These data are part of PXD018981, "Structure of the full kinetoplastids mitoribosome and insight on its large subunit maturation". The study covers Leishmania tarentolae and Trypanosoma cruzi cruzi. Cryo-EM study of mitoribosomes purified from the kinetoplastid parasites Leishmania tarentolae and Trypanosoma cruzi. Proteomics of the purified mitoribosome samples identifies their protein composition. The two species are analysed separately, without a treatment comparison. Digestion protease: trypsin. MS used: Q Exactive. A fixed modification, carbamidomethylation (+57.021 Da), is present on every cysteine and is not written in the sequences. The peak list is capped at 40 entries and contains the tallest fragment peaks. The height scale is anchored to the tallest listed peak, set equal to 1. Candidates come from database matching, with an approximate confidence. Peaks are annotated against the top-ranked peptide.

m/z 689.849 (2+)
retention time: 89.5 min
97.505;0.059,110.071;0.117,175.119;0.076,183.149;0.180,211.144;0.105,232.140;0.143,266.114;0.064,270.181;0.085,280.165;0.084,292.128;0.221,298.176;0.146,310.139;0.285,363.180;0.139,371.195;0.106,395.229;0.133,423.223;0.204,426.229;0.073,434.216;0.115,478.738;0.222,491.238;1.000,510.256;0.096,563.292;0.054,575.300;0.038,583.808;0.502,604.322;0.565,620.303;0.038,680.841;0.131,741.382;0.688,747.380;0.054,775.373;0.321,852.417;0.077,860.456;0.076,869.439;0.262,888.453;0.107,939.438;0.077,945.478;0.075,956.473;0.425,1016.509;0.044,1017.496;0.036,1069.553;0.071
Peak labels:
y5: 491.238
y7: 741.382
y6: 604.322
y11²⁺: 583.808
y9: 956.473
b7: 775.373
b3: 310.139
y8: 869.439
y9²⁺: 478.738
b3-H2O: 292.128
b4: 423.223
internal PL-CO: 183.149
internal PLS: 298.176
y2: 232.140
y3: 363.180
a4: 395.229
precursor-H2O²⁺: 680.841
Imm-H: 110.071
y4: 434.216
b8: 888.453
y7²⁺: 371.195
internal PL: 211.144
b5: 510.256
internal PLS-H2O: 280.165
y8-NH3: 852.417
y9-NH3: 939.438
a8: 860.456
y1: 175.119
b9: 945.478
y10: 1069.553
a7: 747.380
internal PLSQH: 563.292
b10: 1016.509
b6-H2O: 620.303
y11-NH3²⁺: 575.300
Likeliest peptide: (-17.03)-QTPLSQHIGAMGR (prob. 0.99)
Molecular formula: C58H95N19O18S
Measured neutral mass: 1377.683 Da